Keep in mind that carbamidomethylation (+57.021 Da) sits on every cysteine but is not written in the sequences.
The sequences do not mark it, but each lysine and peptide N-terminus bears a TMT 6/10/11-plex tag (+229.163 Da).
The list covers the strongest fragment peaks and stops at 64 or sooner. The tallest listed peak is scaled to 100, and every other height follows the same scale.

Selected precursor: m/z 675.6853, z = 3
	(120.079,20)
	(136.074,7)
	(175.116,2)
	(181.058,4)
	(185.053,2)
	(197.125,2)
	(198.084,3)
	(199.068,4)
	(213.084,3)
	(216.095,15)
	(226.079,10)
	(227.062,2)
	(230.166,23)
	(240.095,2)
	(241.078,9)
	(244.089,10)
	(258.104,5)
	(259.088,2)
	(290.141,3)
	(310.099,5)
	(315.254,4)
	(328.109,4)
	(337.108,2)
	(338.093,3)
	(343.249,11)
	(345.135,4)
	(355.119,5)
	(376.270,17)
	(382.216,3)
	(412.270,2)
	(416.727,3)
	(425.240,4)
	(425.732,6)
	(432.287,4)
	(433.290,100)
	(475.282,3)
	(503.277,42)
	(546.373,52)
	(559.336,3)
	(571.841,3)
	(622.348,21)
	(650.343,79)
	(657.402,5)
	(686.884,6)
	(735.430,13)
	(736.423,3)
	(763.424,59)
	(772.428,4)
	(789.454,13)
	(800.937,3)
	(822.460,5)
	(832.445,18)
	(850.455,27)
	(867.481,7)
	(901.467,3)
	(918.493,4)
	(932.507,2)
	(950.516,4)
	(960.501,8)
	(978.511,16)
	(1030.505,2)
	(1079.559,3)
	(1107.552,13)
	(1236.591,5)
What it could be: {"ICFLSQEENELGK": "99%"}
Modifications: only the fixed ones | Formula: C83[13C]8H147N19[15N]2O28S | Mass error: -15.5 ppm | Explained intensity: 86% | Backbone bonds with an ion: 11 of 12 | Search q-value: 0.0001 | Source protein: Islet cell autoantigen 1 (Ica1, P97411) | Observed mass: 2024.034 Da | Order not fixed by the main ion series: N9-E10
Peaks accounted for:
imm. F	120.079
internal SQ-H2O	198.084
internal SQ	216.095
internal EN-H2O	226.079
tag ion	230.166
internal QE-H2O	240.095
internal EE-H2O	241.078
internal EN	244.089
internal QE	258.104
internal EE	259.088
a(1)	315.254
b(1)	343.249
internal SQE	345.135
y(1)	376.270
y(2)	433.290
a(2)	475.282
b(2)	503.277
y(3)	546.373
a(3)	622.348
b(3)	650.343
y(4)-H2O	657.402
a(4)	735.430
b(4)	763.424
y(5)-NH3	772.428
y(5)	789.454
a(5)	822.460
b(5)-H2O	832.445
b(5)	850.455
y(6)-NH3	901.467
y(6)	918.493
a(6)	950.516
b(6)-H2O	960.501
b(6)	978.511
y(7)-NH3	1030.505
a(7)	1079.559
b(7)	1107.552
b(8)	1236.591

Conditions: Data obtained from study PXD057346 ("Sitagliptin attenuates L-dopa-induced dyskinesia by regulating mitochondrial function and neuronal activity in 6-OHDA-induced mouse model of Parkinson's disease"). Sample from Mus musculus. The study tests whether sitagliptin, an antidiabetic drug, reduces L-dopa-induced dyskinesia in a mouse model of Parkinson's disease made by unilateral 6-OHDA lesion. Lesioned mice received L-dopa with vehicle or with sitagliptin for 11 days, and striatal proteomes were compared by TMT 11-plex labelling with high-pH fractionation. Sample conditions: run type: fraction series; material: striatum; mixed conditions: vehicle + L-dopa and sitagliptin + L-dopa; fraction: fraction 01. Digestion was done with trypsin. Instrument used: Orbitrap Exploris 240. Fragmentation used: HCD.